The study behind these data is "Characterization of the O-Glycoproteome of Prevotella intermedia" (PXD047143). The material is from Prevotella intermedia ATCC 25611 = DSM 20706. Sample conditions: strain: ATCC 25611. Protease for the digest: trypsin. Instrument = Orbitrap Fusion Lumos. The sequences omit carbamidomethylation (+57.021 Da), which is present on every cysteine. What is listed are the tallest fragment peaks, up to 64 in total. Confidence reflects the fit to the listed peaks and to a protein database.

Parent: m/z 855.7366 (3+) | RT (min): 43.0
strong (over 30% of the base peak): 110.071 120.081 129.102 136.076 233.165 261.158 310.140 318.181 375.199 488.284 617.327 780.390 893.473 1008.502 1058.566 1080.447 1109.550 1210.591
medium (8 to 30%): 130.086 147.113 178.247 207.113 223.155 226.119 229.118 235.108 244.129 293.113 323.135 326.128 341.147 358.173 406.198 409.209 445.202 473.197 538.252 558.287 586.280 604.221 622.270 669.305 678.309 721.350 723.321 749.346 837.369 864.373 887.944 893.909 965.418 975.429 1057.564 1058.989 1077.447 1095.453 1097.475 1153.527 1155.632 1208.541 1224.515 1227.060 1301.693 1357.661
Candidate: IFGMHYDTDKFTTDLYEINNK, very strong
Mods: none
Formula: C116H169N27O37S
Calculated mass: 2564.1893 Da
Precursor error: -0.5 ppm
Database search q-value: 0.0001
Order not fixed by the main ion series: I1-F2
Marked peaks: 110.071 -> imm. H, 120.081 -> imm. F, 129.102 -> y1-H2O, 130.086 -> y1-NH3, 136.076 -> imm. Y, 147.113 -> y1, 229.118 -> internal DL, 233.165 -> a2, 244.129 -> y2-NH3, 261.158 -> b2, 293.113 -> internal YE, 318.181 -> b3, 326.128 -> internal GMH, 358.173 -> y3-NH3, 375.199 -> y3, 406.198 -> internal LYE, 473.197 -> internal FGMH, 488.284 -> y4, 558.287 -> a5, 586.280 -> b5, 617.327 -> y5, 669.305 -> b11-H2O++, 678.309 -> b11++, 721.350 -> a6, 749.346 -> b6, 780.390 -> y6, 864.373 -> b7, 893.473 -> y7, 965.418 -> b8, 1008.502 -> y8, 1058.989 -> y17++, 1080.447 -> b9, 1109.550 -> y9, 1208.541 -> b10, 1210.591 -> y10, 1357.661 -> y11